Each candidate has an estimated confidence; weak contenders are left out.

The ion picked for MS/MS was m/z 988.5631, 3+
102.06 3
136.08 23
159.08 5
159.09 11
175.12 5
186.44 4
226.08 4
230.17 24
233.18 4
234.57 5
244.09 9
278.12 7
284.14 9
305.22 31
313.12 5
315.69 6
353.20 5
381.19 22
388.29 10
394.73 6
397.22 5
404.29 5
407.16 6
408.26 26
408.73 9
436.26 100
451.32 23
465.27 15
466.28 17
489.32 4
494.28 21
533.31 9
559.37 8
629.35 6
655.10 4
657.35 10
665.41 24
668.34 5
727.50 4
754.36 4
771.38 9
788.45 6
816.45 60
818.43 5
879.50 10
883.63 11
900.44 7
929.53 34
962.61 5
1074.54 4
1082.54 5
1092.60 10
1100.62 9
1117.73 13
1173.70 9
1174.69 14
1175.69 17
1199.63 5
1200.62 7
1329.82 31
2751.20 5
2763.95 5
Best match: [TMTpro]-MPPWIYNESLVPDAYK[TMTpro]K[TMTpro] (confidence 0.99)
Mods: a TMTpro tag on the N-terminus, a TMTpro tag on K16 and a TMTpro tag on K17 | Chemical formula: C121[13C]21H218N24[15N]6O35S | Theoretical neutral mass: 2962.6448 Da | Precursor mass error: +7.6 ppm | Explained intensity: 68% | Backbone bonds with an ion: 9 of 16 | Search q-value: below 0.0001 | Species: Mus musculus | Precursor neutral mass: 2962.667 Da
Fragment annotation:
102.06: Imm-E
136.08: Imm-Y
159.09: Imm-W
226.08: int NE-H2O
244.09: int NE
278.12: int YN
284.14: int PW
305.22: tag ion
381.19: int PPW
397.22: int PWI
407.16: int YNE
408.26: a1
436.26: b1
451.32: y1
494.28: int PPWI
533.31: b2
559.37: y4²⁺
657.35: int PPWIY
665.41: y6²⁺
771.38: int PPWIYN
788.45: a4
816.45: b4
879.50: int PDAYK[TMTpro]
883.63: y2
929.53: b5
1092.60: b6
1117.73: y4
1329.82: y6

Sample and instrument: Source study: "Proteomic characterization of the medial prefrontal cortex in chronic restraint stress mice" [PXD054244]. Sample from Mus musculus. The proteins underwent trypsin digestion. The instrument in this experiment was Orbitrap Fusion Lumos.